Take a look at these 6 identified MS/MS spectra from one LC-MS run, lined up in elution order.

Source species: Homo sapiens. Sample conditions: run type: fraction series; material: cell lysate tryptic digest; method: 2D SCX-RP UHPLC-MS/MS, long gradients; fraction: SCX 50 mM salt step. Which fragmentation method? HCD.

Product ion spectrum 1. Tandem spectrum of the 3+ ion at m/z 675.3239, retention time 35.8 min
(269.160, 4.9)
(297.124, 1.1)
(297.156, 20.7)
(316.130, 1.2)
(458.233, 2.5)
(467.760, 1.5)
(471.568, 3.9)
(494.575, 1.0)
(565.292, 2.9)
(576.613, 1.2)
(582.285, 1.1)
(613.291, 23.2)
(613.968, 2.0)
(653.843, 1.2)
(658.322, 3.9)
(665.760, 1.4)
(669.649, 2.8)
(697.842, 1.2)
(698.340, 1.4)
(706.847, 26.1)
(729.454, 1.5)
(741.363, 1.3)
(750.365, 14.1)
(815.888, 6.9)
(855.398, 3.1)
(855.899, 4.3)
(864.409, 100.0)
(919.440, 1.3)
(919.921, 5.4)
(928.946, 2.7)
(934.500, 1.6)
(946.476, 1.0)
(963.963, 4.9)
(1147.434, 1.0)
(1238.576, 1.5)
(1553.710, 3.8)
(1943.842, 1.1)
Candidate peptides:
1) PAQPMSPGEATQSGARPADR (prob. 90%)
Residues whose order the peaks leave open: A2-Q3, G8-E9, A10-R16, P17-R20
Peak assignments:
ion	m/z
a3	269.160
b3	297.156
internal PMS	316.130
y4	458.233
y11^2	565.292
y17^3	576.613
y13^2	658.322
precursor-NH3^3	669.649
y14-H2O^2	697.842
y14-NH3^2	698.340
y14^2	706.847
y15-H2O^2	741.363
y15^2	750.365
y16^2	815.888
y17-H2O^2	855.398
y17-NH3^2	855.899
y17^2	864.409
y18-H2O^2	919.440
y18-NH3^2	919.921
y19^2	963.963

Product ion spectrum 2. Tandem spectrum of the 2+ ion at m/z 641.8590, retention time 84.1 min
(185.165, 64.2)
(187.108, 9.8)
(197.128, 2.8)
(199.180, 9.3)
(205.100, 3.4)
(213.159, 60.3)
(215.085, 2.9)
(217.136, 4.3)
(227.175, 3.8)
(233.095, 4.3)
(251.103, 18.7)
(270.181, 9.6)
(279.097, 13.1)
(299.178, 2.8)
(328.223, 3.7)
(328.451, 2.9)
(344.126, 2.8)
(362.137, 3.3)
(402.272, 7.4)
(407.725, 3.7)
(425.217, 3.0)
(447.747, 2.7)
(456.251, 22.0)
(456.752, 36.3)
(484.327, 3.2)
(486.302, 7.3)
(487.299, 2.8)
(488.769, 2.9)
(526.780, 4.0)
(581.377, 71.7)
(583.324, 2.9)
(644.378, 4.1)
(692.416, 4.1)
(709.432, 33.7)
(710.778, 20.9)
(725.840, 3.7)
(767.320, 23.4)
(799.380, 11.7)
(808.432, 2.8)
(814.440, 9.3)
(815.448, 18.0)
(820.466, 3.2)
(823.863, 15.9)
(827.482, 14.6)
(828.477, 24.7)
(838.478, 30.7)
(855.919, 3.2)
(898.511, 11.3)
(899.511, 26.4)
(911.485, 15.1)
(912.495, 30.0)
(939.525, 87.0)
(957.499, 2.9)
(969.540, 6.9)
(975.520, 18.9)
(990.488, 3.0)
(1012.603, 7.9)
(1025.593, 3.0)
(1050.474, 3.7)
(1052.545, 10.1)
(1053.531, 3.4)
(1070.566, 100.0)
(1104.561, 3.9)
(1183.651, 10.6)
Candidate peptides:
1) VLMTQ(+0.98)QPRPVL (prob. 90%)
Residues whose order the peaks leave open: V10-L11
Peak assignments:
ion	m/z
a2	185.165
internal PV	197.128
internal MT-CO	205.100
b2	213.159
internal MT-H2O	215.085
internal MT	233.095
y3	328.223
internal MTQ(+0.98)-H2O	344.126
internal MTQ(+0.98)	362.137
y4	484.327
b9^2	526.780
y5	581.377
y10-H2O^2	583.324
y6-NH3	692.416
y6	709.432
y7	838.478
y8	939.525
y9-NH3	1053.531
y9	1070.566
y10	1183.651

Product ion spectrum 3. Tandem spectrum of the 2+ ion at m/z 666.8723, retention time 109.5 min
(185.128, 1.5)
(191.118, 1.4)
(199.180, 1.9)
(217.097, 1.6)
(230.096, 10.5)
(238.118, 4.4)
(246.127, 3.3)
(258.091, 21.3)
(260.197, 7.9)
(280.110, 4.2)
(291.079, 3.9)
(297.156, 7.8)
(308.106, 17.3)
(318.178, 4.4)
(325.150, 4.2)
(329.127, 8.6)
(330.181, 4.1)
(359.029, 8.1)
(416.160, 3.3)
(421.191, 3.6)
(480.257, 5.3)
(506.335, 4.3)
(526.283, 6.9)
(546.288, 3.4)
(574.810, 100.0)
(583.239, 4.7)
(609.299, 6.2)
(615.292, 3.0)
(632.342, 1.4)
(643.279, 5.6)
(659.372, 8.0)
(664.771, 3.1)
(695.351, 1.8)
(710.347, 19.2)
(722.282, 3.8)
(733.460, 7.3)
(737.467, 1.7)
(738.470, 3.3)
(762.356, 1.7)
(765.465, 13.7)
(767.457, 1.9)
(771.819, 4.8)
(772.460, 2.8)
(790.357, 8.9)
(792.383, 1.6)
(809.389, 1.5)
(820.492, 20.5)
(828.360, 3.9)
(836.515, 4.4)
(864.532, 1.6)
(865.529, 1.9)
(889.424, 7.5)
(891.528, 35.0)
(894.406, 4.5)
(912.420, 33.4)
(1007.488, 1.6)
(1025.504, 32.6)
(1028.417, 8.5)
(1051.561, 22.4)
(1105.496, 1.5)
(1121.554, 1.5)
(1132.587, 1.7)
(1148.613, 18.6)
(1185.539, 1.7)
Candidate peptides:
1) ALPC(+57.02)ASGGIFVLK (prob. 99%)
Residues whose order the peaks leave open: A1-L2, G7-I9, F10-V11, L12-K13
Peak assignments:
ion	m/z
b2	185.128
internal PC(+57.02)-CO	230.096
internal PC(+57.02)	258.091
y2	260.197
internal GIF	318.178
internal PC(+57.02)A	329.127
internal PC(+57.02)AS	416.160
y4	506.335
y10^2	526.283
y11^2	574.810
y7	733.460
y8	820.492
y9	891.528
y10	1051.561
y11	1148.613

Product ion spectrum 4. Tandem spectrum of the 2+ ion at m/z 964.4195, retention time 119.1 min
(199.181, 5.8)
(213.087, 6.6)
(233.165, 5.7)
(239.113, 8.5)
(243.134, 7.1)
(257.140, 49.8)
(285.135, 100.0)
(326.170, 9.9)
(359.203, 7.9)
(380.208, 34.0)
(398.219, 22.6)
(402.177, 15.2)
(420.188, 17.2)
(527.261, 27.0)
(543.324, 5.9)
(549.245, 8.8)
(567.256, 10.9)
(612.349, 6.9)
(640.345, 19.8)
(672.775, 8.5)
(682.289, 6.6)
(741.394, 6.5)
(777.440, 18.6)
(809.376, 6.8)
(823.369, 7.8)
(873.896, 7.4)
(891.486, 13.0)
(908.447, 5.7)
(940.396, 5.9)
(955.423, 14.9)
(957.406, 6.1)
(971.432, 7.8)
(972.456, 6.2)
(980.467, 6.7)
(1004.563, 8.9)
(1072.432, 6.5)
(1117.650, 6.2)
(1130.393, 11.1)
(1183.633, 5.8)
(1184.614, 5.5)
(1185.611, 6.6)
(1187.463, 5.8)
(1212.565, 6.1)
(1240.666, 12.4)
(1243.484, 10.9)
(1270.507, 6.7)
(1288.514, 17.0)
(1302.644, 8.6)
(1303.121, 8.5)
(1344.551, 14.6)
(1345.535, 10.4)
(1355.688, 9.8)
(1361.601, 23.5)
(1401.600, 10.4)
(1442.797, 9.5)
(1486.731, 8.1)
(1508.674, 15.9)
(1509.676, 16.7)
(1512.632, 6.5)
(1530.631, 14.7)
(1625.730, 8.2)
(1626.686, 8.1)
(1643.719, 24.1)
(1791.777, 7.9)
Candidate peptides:
1) HFIEITDDQFDFHTY (prob. 90%)
Residues whose order the peaks leave open: H1-F2, Q9-F10
Peak assignments:
ion	m/z
internal HT	239.113
internal IE	243.134
a2	257.140
b2	285.135
b3-H2O	380.208
b3	398.219
y3-H2O	402.177
y3	420.188
b4	527.261
y4-H2O	549.245
y4	567.256
a5	612.349
b5	640.345
y5	682.289
b6	741.394
b13^2	823.369
b14^2	873.896
precursor-H2O^2	955.423
y7	957.406
y8	1072.432
y9	1187.463
y10-H2O	1270.507
y10	1288.514
b11	1361.601
y11	1401.600
b12	1508.674
b12+i	1509.676
y12-H2O	1512.632
y12	1530.631
y13-NH3	1626.686
y13	1643.719

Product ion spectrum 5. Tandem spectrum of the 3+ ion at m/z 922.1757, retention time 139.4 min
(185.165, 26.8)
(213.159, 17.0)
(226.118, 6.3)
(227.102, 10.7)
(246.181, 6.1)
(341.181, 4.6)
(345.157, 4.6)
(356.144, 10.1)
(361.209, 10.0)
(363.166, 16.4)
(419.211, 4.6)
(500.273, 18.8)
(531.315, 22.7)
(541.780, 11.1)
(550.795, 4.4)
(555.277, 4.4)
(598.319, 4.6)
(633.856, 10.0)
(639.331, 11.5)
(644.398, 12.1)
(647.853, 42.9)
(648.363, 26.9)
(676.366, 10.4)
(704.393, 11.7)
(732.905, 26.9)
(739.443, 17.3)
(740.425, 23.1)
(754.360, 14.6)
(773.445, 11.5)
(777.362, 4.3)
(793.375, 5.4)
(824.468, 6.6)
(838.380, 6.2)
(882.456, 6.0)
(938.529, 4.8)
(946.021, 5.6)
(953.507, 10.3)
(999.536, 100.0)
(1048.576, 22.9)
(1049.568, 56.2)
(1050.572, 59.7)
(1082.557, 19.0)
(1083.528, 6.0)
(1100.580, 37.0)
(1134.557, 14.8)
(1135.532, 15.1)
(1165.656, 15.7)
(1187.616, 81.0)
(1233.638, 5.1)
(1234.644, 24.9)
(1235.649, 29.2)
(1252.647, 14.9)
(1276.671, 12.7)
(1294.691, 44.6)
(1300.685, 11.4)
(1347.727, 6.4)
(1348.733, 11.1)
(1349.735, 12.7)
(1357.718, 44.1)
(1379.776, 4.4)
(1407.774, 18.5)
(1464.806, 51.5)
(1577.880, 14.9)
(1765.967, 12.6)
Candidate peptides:
1) VIQ(+0.98)ELRPTLNELGISTPEELGLDKV (prob. 85%)
2) VIQELRPTLN(+0.98)ELGISTPEELGLDKV (prob. 10%)
Localization is not certain.
Residues whose order the peaks leave open: V1-I2, Q3-R6, P7-T8, L9-N10, P17-E18, G21-L22, K24-V25
Peak assignments for the first candidate:
ion	m/z
a2	185.165
b2	213.159
internal PE	227.102
y2	246.181
internal PEE	356.144
y3	361.209
y9^2	500.273
y5	531.315
y10^2	550.795
internal PTLNE	555.277
b11-NH3^2	639.331
y6	644.398
b11^2	647.853
b12^2	704.393
b13^2	732.905
b6	740.425
y7	773.445
b8	938.529
y9	999.536
y10-H2O	1082.557
y10	1100.580
b10	1165.656
y11	1187.616
y23^2	1276.671
b11	1294.691
y12	1300.685
y13	1357.718
b12	1407.774
b13	1464.806
b14	1577.880
b16	1765.967

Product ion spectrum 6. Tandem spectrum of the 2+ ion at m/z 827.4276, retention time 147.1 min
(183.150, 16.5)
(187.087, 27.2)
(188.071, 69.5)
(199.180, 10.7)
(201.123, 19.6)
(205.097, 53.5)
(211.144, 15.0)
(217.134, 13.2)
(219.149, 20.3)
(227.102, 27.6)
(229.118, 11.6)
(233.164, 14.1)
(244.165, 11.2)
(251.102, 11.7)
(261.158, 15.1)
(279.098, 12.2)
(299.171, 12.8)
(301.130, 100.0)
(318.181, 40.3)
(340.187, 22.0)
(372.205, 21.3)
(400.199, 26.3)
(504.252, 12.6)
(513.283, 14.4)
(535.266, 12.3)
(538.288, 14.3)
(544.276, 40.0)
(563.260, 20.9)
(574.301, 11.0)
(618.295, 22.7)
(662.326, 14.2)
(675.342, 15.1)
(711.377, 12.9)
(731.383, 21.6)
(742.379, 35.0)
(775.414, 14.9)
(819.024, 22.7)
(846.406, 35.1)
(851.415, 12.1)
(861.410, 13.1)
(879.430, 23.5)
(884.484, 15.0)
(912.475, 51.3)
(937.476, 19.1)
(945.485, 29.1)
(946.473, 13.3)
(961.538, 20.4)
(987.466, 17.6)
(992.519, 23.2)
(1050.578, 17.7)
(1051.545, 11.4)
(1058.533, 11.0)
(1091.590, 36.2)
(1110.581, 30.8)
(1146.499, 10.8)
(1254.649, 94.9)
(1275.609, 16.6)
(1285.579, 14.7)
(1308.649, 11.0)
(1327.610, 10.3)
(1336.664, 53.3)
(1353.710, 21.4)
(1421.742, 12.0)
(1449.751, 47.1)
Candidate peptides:
1) GGWVYVLHPTPELW (prob. 99%)
Residues whose order the peaks leave open: G1-W3, P9-T10, P11-E12
Peak assignments:
ion	m/z
y1-H2O	187.087
y1	205.097
internal PE	227.102
b3	301.130
y2	318.181
internal PEL	340.187
a4	372.205
b4	400.199
internal YVLH	513.283
a5	535.266
internal PTPEL	538.288
y4	544.276
b5	563.260
b6	662.326
y6	742.379
b7	775.414
y7	879.430
a8	884.484
b8	912.475
y8	992.519
y9	1091.590
b10	1110.581
y10	1254.649
b12	1336.664
y11	1353.710
b13	1449.751